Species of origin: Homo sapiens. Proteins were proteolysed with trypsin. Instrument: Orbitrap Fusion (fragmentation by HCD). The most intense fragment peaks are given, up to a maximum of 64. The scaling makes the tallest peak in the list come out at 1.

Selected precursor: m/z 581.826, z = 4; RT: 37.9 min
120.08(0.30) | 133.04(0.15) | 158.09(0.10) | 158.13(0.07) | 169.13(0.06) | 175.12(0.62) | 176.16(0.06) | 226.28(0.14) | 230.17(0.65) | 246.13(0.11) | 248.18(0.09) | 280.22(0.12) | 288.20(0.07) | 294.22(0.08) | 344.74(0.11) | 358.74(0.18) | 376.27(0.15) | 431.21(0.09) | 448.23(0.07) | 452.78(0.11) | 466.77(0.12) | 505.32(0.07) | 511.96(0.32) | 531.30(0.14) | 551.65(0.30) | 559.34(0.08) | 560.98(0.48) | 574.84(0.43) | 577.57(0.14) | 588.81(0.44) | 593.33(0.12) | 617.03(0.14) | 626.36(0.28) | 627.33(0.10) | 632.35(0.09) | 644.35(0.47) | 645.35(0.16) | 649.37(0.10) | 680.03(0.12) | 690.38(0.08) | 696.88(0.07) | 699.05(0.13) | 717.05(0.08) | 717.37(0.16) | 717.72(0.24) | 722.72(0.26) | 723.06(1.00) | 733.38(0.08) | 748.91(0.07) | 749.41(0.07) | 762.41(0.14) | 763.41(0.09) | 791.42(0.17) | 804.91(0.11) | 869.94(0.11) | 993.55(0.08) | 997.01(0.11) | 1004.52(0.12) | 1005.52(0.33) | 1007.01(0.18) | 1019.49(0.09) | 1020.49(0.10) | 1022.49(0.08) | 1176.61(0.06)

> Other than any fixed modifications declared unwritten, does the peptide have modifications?
Yes, the peptide carries a TMT 6/10/11-plex tag on the N-terminus, a TMT 6/10/11-plex tag on K1, a TMT 6/10/11-plex tag on K7 and carbamidomethylation on C11.

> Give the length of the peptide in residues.
13 residues.

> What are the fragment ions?
175.12 (y1), 288.20 (y2), 448.23 (y3), 644.35 (y5), 791.42 (y6), 574.84 (y7 2+), 632.35 (y8 2+), 696.88 (y9 2+), 804.91 (y11 2+), 294.22 (b1 2+), 358.74 (b2 2+), 466.77 (b4 2+), 531.30 (b5 2+), 1176.61 (b6), 588.81 (b6 2+), 511.96 (b7 3+), 560.98 (b8 3+), 593.33 (b9 3+), 626.36 (b10 3+), 158.09 (y1-NH3), 431.21 (y3-NH3), 627.33 (y5-NH3), 577.57 (p-NH3 4+), 120.08 (imm F), 133.04 (imm C(cam)), 230.17 (intact tag)

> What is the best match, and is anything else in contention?
(tmt)-K(tmt)ESEEDK(tmt)FPVC(cam)IR
Certainty: 99%

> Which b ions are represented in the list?
b1, b2, b4, b5, b6, b7, b8, b9 and b10.

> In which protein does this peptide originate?
Transcription factor SOX-9 (SOX9, P48436), residues 62 to 74.

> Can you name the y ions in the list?
y1, y2, y3, y5, y6, y7, y8, y9 and y11.

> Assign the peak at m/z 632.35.
The ion y8 2+ accounts for m/z 632.35: the last 8 residues (DKFPVCIR), charge 2+.